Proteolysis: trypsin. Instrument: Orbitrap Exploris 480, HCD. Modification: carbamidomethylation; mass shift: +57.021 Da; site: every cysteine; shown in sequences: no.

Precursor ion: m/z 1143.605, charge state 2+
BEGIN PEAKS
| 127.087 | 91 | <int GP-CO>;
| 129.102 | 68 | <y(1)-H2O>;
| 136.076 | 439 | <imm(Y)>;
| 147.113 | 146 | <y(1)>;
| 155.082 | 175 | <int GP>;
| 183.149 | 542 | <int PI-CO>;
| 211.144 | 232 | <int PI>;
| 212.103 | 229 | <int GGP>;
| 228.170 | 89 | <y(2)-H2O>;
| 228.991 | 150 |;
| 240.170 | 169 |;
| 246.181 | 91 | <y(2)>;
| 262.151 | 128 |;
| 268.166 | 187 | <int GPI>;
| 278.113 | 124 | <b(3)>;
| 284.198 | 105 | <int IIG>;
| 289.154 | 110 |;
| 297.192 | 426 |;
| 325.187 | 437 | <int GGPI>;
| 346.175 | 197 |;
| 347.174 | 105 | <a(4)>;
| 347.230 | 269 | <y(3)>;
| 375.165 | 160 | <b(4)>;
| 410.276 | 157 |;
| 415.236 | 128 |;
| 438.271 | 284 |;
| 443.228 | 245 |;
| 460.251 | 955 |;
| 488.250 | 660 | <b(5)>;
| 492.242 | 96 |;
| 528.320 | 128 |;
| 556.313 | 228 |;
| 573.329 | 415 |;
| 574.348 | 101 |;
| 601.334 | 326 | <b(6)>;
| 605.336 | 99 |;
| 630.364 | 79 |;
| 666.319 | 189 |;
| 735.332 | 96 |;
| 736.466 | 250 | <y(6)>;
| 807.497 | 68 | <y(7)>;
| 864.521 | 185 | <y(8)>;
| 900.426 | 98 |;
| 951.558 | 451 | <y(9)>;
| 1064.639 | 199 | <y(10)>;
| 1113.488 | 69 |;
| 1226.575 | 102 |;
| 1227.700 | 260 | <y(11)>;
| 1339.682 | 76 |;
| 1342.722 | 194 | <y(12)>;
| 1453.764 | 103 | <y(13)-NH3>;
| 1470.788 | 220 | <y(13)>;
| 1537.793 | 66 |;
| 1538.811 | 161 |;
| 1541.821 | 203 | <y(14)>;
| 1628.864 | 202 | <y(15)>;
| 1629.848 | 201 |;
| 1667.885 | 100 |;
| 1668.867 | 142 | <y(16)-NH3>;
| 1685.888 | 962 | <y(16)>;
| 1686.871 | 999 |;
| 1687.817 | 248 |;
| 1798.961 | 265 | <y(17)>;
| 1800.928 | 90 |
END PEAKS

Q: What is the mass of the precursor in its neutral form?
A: Neutral mass: 2285.195 Da; formula: (m/z − 1.00728) × 2.

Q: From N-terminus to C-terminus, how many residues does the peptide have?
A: Residue count: 22.

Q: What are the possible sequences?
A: YGGPIIGSAQDYISGAYLLTVK, probability 0.99

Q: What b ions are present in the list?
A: b3, b4, b5 and b6.

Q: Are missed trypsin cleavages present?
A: The peptide contains none.